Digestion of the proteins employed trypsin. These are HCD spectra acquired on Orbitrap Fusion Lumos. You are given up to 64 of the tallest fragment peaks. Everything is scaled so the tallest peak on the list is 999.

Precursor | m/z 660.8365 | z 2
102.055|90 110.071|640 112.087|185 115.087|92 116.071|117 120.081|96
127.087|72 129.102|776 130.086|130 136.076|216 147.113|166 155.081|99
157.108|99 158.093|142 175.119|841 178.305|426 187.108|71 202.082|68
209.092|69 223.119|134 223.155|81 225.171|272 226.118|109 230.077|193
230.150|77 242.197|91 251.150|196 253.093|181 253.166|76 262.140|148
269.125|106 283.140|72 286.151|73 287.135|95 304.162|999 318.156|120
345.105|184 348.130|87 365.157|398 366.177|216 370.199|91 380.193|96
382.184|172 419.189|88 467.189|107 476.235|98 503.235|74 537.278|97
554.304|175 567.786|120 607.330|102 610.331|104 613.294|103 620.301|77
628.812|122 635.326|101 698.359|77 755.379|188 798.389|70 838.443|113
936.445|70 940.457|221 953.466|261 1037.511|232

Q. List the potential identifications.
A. VSPPGQGGSPPGQR (99%)

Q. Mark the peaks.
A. R-NH3 immonium (112.087); y1-H2O (157.108); y1-NH3 (158.093); y1 (175.119); b2 (187.108); y2-NH3 (286.151); y5-NH3 (537.278); y5 (554.304); y12²⁺ (567.786); y7 (698.359); y8 (755.379); y10 (940.457); y11 (1037.511)

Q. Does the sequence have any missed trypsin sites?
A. Missed sites: 0.

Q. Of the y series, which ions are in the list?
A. y1, y5, y7, y8, y10, y11 and y12.